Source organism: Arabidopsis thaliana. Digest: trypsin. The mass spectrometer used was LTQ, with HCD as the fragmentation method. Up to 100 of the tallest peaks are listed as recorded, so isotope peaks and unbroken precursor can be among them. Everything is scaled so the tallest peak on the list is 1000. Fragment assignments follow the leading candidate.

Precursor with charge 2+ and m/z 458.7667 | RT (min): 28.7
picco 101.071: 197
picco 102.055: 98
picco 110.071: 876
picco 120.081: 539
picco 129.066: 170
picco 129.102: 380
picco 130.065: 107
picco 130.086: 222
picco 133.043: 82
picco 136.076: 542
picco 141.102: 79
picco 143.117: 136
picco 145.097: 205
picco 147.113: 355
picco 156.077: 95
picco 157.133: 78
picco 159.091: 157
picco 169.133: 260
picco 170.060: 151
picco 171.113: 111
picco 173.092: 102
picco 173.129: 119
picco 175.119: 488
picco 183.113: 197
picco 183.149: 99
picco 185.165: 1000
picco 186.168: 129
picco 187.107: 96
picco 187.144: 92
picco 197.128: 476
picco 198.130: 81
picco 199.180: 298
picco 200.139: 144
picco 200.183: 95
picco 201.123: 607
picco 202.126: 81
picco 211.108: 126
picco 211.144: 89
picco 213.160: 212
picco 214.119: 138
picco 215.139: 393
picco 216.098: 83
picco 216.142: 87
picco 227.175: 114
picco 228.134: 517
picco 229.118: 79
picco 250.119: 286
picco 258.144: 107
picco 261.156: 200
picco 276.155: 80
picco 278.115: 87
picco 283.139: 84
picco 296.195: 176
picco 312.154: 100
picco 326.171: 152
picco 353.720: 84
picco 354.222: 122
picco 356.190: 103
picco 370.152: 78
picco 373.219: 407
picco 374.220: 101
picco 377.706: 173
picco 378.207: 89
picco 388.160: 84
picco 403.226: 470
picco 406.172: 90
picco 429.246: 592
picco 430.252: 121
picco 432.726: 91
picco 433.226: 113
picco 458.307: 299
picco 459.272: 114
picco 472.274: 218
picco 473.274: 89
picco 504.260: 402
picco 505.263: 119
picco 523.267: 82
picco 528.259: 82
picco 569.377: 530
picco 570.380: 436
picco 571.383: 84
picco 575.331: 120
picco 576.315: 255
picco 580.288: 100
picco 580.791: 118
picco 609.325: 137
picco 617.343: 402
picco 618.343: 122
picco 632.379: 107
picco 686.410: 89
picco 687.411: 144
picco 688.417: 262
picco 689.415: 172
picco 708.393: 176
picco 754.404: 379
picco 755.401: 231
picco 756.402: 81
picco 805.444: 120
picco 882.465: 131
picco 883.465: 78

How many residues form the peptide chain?
8 residues in total.

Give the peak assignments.
  147.113 y1 +K
  261.156 y2 +N
  429.246 y4 +PA
  576.315 y5 +F
  228.134 b2 +LN
  129.102 y1-18
  130.086 y1-17
  211.108 b2-17
  200.139 a2
  120.081 immonium F
  430.252 y4 13C

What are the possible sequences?
LNIFPANK
Conf.: 99%
Probably mixed in: LVNYQHLMPTR/3 at m/z 457.91, with y1 175.119, b2 213.160, y3 373.219, y4 504.260, y5 617.343, y6 754.404, y7 882.465